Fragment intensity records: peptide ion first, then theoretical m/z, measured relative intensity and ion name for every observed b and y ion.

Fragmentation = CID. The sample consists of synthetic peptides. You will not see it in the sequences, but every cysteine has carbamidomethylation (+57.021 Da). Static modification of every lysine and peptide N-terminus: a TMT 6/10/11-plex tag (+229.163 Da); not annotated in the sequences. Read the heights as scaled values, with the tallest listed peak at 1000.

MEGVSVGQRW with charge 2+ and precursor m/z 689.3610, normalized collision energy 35
361.211 / 250 b1 | 416.227 / 20 y7(2+) | 444.738 / 40 y8(2+) | 489.257 / 50 y3
490.253 / 450 b2 | 546.278 / 180 y4 | 547.275 / 200 b3 | 587.316 / 1000 b9(2+)
645.347 / 160 y5 | 646.343 / 370 b4 | 732.379 / 250 y6 | 733.375 / 410 b5
831.447 / 120 y7 | 832.444 / 310 b6 | 888.469 / 680 y8 | 889.465 / 340 b7
1017.511 / 610 y9

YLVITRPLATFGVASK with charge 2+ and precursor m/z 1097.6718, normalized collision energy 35
376.276 / 461 y1 | 393.234 / 192 b1 | 463.308 / 250 y2 | 505.298 / 19 y8(2+)
506.318 / 346 b2 | 534.345 / 231 y3 | 561.840 / 38 y9(2+) | 593.381 / 19 b8(2+)
605.386 / 442 b3 | 628.900 / 19 b9(2+) | 633.413 / 77 y4 | 679.424 / 58 b10(2+)
690.435 / 250 y5 | 718.470 / 346 b4 | 738.940 / 135 y12(2+) | 781.469 / 77 b12(2+)
795.482 / 115 y13(2+) | 819.518 / 192 b5 | 837.503 / 250 y6 | 845.017 / 173 y14(2+)
866.522 / 154 b14(2+) | 901.559 / 154 y15(2+) | 910.038 / 231 b15(2+) | 938.551 / 346 y7
975.619 / 635 b6 | 1009.588 / 269 y8 | 1072.672 / 154 b7 | 1122.672 / 77 y9
1185.756 / 77 b8 | 1219.725 / 1000 y10 | 1256.793 / 192 b9 | 1357.840 / 231 b10
1375.826 / 173 y11 | 1476.874 / 346 y12 | 1504.909 / 135 b11 | 1561.930 / 154 b12
1589.958 / 385 y13 | 1660.999 / 308 b13 | 1689.026 / 231 y14 | 1732.036 / 289 b14
1802.110 / 192 y15 | 1819.068 / 231 b15

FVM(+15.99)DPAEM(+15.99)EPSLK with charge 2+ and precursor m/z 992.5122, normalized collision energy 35
376.276 / 74 y1 | 377.239 / 74 b1 | 476.307 / 88 b2 | 489.360 / 44 y2
576.392 / 29 y3 | 623.342 / 44 b3 | 673.445 / 471 y4 | 738.369 / 765 b4
802.487 / 44 y5 | 906.459 / 29 b6 | 949.523 / 74 y6 | 1035.502 / 103 b7
1078.565 / 29 y7 | 1182.537 / 559 b8 | 1246.655 / 1000 y9 | 1311.580 / 132 b9
1361.682 / 59 y10 | 1508.717 / 29 y11 | 1607.786 / 29 y12 | 1608.749 / 44 b12

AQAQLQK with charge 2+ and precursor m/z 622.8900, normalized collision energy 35
301.207 / 420 b1 | 373.242 / 10 y4(2+) | 376.276 / 1000 y1 | 429.266 / 600 b2
472.790 / 120 y6(2+) | 500.303 / 460 b3 | 504.334 / 540 y2 | 617.418 / 480 y3
628.362 / 340 b4 | 741.446 / 580 b5 | 745.477 / 510 y4 | 816.514 / 610 y5
869.504 / 560 b6 | 944.573 / 650 y6

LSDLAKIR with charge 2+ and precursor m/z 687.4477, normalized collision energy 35
288.203 / 20 y2 | 343.254 / 140 b1 | 415.295 / 320 y5(2+) | 430.286 / 60 b2
472.808 / 40 y6(2+) | 516.324 / 20 y7(2+) | 543.850 / 150 b6(2+) | 545.313 / 1000 b3
600.392 / 170 b7(2+) | 645.461 / 60 y3 | 658.397 / 110 b4 | 716.498 / 100 y4
729.434 / 40 b5 | 829.582 / 960 y5 | 944.609 / 60 y6 | 1031.641 / 270 y7
1086.692 / 70 b6 | 1199.776 / 180 b7

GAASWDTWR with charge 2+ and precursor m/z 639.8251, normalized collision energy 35
287.192 / 30 b1 | 358.229 / 50 b2 | 361.198 / 40 y2 | 429.266 / 70 b3
462.246 / 930 y3 | 516.298 / 70 b4 | 577.273 / 30 y4 | 702.377 / 50 b5
763.352 / 30 y5 | 817.404 / 1000 b6 | 850.384 / 50 y6 | 918.452 / 170 b7
921.421 / 40 y7 | 992.458 / 30 y8 | 1104.531 / 50 b8

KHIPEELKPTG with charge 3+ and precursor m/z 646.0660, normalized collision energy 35
274.140 / 70 y3 | 294.218 / 80 b1(2+) | 362.747 / 880 b2(2+) | 419.289 / 1000 b3(2+)
467.816 / 30 b4(2+) | 532.337 / 140 b5(2+) | 550.313 / 120 y8(2+) | 587.428 / 170 b1
596.858 / 250 b6(2+) | 606.855 / 70 y9(2+) | 631.398 / 200 y4 | 653.400 / 50 b7(2+)
724.487 / 170 b2 | 744.482 / 100 y5 | 832.029 / 140 b8(2+) | 837.571 / 240 b3
873.524 / 90 y6 | 880.556 / 30 b9(2+) | 1002.567 / 30 y7 | 1063.666 / 20 b5
1099.620 / 780 y8 | 1212.704 / 20 y9 | 1349.763 / 10 y10

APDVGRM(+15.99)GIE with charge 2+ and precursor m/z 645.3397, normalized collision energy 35
301.207 / 222 b1 | 413.243 / 83 b6(2+) | 486.760 / 28 b7(2+) | 513.287 / 1000 b3
515.271 / 56 b8(2+) | 571.813 / 139 b9(2+) | 777.392 / 639 y7 | 989.472 / 194 y9

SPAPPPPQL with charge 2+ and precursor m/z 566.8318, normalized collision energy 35
317.202 / 30 b1 | 357.213 / 60 y3 | 414.255 / 10 b2 | 454.266 / 110 y4
485.292 / 1000 b3 | 551.319 / 160 y5 | 582.345 / 150 b4 | 648.372 / 820 y6
679.398 / 80 b5 | 776.450 / 60 b6 | 816.461 / 40 y8 | 1001.562 / 10 b8